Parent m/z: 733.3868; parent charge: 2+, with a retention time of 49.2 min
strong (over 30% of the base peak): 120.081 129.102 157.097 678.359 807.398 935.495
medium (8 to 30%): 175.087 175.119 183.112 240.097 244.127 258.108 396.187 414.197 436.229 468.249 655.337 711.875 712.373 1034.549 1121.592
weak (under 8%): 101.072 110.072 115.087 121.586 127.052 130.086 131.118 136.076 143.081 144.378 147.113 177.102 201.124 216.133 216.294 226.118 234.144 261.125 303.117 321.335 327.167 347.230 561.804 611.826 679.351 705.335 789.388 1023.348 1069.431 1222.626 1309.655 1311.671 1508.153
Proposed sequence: (carb)-ISTSVKELENFR [firm, 99%]
Modified residues: carbamylation on the N-terminus | Elemental formula: C63H104N18O22 | Calculated monoisotopic mass: 1464.7573 Da | From protein: ERO1-like protein alpha (ERO1A, Q96HE7) | Residues: 450-461 | Protein's organism: Homo sapiens | Neutral mass: 1464.759 Da | Stretches of unproven order: L8-E9, N10-F11
Ions assigned:
175.119 y1 +R
436.229 y3 +NF
678.359 y5 +LE
807.398 y6 +E
935.495 y7 +K
468.249 y7^2
1034.549 y8 +V
1121.592 y9 +S
1222.626 y10 +T
611.826 y10^2
1309.655 y11 +S
655.337 y11^2
157.097 b1 +(carb)-I
244.127 b2 +S
789.388 y6-H2O
226.118 b2-H2O
327.167 b3-H2O
414.197 b4-H2O
129.102 a1
216.133 a2
120.081 imm F

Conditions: The sample derives from Homo sapiens. Experimental condition: material: lung tissue; clinical group: lung squamous cell carcinoma tumor; method: label-free LC-MS/MS, Q Exactive, basic reversed-phase fractionation; fraction: bRPLC fraction 06. Digestion: trypsin. Peptide fragmentation: HCD.